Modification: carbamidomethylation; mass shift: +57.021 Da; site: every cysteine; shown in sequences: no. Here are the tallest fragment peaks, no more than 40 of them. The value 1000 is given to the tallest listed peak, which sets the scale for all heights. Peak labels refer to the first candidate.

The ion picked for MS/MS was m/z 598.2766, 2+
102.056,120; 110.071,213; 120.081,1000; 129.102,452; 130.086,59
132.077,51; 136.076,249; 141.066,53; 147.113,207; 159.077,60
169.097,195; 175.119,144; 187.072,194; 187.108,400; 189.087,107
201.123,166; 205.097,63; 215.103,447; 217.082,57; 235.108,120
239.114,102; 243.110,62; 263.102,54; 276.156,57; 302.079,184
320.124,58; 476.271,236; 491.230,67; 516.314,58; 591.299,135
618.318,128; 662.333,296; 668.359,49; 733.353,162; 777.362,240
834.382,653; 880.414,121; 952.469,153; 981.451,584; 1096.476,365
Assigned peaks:
y1: 147.113
y2: 276.156
y4: 476.271
y5: 591.299
y6: 662.333
y7: 777.362
y8: 834.382
y9: 981.451
y9++: 491.230
y10: 1096.476
b2: 215.103
y1-H2O: 129.102
y1-NH3: 130.086
a2: 187.108
DA-CO internal: 159.077
DA internal: 187.072
SL internal: 201.123
FG internal: 205.097
DF-CO internal: 235.108
DF internal: 263.102
DFG internal: 320.124
Imm-E: 102.056
Imm-F: 120.081
Peptide candidates:
- VDFGDADSLEK (99%)
Monoisotopic mass: 1194.5404 Da
Explained intensity: 74%
Bonds covered: 9 of 10
Neutral mass: 1194.539 Da
Order not fixed by the main ion series: S8-L9

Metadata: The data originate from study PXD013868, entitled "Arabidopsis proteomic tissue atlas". The material is from Arabidopsis thaliana. Sample conditions: strain: Columbia-0; genotype: wild type. Proteins were digested with trypsin. Fragmentation by HCD; spectra measured on Q Exactive HF.